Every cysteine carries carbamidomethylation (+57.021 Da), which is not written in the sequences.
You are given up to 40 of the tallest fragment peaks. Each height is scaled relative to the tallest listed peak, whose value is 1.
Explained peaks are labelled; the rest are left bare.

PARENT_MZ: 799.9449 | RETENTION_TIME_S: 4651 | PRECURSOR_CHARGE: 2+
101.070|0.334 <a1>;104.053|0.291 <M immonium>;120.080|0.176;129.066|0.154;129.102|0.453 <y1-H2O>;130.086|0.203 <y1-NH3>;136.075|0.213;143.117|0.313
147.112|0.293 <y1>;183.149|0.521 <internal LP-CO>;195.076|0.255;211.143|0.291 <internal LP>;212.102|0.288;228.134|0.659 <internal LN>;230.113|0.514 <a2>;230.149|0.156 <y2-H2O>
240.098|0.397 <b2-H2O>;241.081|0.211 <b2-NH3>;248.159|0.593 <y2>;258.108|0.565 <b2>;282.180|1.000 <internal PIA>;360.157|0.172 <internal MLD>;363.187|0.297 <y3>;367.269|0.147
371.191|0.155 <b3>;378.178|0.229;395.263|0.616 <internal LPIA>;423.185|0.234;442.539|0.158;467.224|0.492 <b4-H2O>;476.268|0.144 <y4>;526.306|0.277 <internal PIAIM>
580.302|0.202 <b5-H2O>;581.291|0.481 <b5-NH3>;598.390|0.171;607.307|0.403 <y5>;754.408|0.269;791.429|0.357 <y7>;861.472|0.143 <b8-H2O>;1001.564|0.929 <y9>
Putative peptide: QELNLPIAIMLDTK (0.99)
Modified residues: none
Calculated monoisotopic mass: 1597.8749 Da
Error: +0.2 ppm
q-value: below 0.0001
Source protein: Pyruvate kinase (HMPREF9195_00293, A0AA87NN21)
Order not fixed by the main ion series: Q1-E2, N4-L5, P6-I7, A8-I9

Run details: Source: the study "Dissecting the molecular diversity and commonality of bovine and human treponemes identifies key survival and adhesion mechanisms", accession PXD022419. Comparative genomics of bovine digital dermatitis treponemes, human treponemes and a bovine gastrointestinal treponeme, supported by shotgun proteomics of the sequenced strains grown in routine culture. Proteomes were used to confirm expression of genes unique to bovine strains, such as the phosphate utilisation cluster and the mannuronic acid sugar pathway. The sample: material: cell pellet. The protease here was trypsin. Instrument for these spectra: Q Exactive.